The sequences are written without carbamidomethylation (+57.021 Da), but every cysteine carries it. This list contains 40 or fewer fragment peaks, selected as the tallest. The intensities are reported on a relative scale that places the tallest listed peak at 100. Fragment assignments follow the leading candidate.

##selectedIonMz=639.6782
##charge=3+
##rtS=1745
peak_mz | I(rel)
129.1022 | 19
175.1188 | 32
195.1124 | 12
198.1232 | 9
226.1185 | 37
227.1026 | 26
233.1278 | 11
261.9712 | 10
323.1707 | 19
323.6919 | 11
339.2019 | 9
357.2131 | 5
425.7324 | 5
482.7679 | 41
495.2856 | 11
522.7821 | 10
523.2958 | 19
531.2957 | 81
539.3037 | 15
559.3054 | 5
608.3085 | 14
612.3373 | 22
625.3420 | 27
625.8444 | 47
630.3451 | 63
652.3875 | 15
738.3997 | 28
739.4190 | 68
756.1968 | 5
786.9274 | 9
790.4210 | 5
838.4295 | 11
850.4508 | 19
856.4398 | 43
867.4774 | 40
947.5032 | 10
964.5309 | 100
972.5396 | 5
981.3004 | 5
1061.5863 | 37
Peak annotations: y1 at 175.1188, int PP at 195.1124, int PQ-28 at 198.1232, int PQ at 226.1185, int PE at 227.1026, int PPQ at 323.1707, b3-18 at 339.2019, b3 at 357.2131, y7-17^2 at 425.7324, y8^2 at 482.7679, y9-17^2 at 522.7821, y9^2 at 531.2957, y4 at 539.3037, b5 at 559.3054, b6-18 at 612.3373, b6 at 630.3451, y5 at 652.3875, y6 at 739.4190, b8-18 at 838.4295, y7-17 at 850.4508, b8 at 856.4398, y7 at 867.4774, y8-17 at 947.5032, y8 at 964.5309, y9 at 1061.5863
Peptide: KEVTTAPEPPQSLNLHR
P(correct): 99%
Modifications: none
Elemental formula: C83H137N25O27
Calculated mass: 1916.0116 Da
Matched intensity: 76%
Bond coverage: 10 of 16
Neutral mass: 1916.013 Da
Stretches of unproven order: K1-V3, P7-E8, N14-H16

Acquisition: Digest: trypsin. Analysis was carried out on Orbitrap Fusion.